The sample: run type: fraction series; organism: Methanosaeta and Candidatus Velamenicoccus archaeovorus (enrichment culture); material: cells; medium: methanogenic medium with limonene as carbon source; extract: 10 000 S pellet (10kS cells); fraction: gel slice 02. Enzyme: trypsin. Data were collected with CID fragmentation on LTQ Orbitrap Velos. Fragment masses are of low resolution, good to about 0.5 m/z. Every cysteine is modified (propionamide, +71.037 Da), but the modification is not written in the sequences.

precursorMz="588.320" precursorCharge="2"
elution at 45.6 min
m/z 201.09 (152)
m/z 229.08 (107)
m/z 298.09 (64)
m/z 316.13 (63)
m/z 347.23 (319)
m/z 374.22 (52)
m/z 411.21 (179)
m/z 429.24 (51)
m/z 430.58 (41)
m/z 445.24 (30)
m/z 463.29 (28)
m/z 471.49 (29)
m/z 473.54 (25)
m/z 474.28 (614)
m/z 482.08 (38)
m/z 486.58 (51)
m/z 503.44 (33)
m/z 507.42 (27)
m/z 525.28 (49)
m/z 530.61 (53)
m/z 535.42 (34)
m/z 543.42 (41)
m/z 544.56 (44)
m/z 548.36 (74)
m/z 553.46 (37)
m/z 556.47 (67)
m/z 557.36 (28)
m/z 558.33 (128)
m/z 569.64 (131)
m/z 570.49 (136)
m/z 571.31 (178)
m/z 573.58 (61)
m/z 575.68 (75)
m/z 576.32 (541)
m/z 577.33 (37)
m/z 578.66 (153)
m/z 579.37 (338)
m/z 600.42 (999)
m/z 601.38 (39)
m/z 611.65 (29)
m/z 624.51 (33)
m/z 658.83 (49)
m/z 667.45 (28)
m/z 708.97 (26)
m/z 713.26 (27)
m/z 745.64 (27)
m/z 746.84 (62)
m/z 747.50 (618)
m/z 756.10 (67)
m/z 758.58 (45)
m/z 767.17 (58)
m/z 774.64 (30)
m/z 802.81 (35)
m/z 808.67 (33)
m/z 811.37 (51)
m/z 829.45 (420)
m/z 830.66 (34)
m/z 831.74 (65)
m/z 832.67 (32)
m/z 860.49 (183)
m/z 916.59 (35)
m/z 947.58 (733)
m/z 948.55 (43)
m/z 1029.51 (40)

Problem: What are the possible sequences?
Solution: DISLM(ox)PGVSIK
How sure: almost certain

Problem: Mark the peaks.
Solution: a2 at 201.09 | b2 at 229.08 | b3-H2O at 298.09 | b3 at 316.13 | y3 at 347.23 | y7++ at 374.22 | b4-H2O at 411.21 | b4 at 429.24 | y9++ at 474.28 | y5 at 503.44 | b5-H2O at 558.33 | b5 at 576.32 | b5 isotope at 577.33 | precursor-H2O++ at 579.37 | y6 at 600.42 | y6 isotope at 601.38 | y7 at 747.50 | b8-H2O at 811.37 | b8 at 829.45 | y8 at 860.49 | b9 at 916.59 | y9 at 947.58 | y9 isotope at 948.55 | b10 at 1029.51

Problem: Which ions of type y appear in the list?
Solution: y3, y5, y6, y7, y8 and y9.

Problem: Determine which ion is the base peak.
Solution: The ion y6 gives the peak at m/z 600.42; it corresponds to the last 6 residues (PGVSIK), charge 1+.

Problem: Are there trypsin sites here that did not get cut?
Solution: No, none.

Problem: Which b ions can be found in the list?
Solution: b2, b3, b4, b5, b8, b9 and b10.